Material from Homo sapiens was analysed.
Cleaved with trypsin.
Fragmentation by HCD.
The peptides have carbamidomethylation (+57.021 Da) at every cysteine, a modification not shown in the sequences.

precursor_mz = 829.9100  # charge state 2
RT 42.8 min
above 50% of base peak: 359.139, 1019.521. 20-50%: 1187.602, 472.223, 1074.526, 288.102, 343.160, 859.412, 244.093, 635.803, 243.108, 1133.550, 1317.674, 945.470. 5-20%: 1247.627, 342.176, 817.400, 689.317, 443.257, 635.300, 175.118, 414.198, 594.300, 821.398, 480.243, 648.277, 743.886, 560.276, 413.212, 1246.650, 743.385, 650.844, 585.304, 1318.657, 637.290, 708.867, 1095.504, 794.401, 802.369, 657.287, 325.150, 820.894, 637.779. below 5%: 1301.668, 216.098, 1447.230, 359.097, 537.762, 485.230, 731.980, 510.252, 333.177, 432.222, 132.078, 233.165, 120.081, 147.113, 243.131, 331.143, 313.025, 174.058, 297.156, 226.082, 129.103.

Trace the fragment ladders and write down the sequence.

Converting the precursor at m/z 829.9100 (2+) to neutral mass gives 1657.805 Da.

y series from the C-terminal end, starting value H2O + H+ (19.018):
y1 175.118: +156.100 = R
y3 432.222: +257.104 = a gap, perhaps A + W, or E + Q
y4 560.276: +128.054 = Q
y5 689.317: +129.041 = E
y6 817.400: +128.083 = K
y7 945.470: +128.070 = Q
y8 1074.526: +129.056 = E
y9 1187.602: +113.076 = L/I
Remainder from the last y ion to MH+: 471.21 = a gap, not read here

The b ions, taken from the N-terminus, build up from a proton (1.007):
b1 174.058: +173.051 = M with the terminal +42.01
b2 288.102: +114.044 = N
b3 359.139: +71.037 = A
b4 472.223: +113.084 = L/I
b5 585.304: +113.081 = L/I

Partial sequence: (+42.01)-MNALLEQKEQ<gap 257.104>R. Leu and Ile weigh the same, so both are written L.

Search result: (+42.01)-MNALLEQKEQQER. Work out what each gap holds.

- QE: calculated 257.101, observed 257.104
The whole peptide comes to 1657.809 Da, against 1657.805 measured.

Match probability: 90%
What each peak is:
ion	m/z
b1	174.058
y1	175.118
b2	288.102
a3	331.143
b3	359.139
y3	432.222
b4	472.223
y8^2	537.762
y4	560.276
b5	585.304
y9^2	594.300
y10^2	650.844
y5	689.317
y12^2	743.385
y6	817.400
precursor-H2O^2	820.894
precursor-NH3^2	821.398
y7	945.470
y8	1074.526
y9	1187.602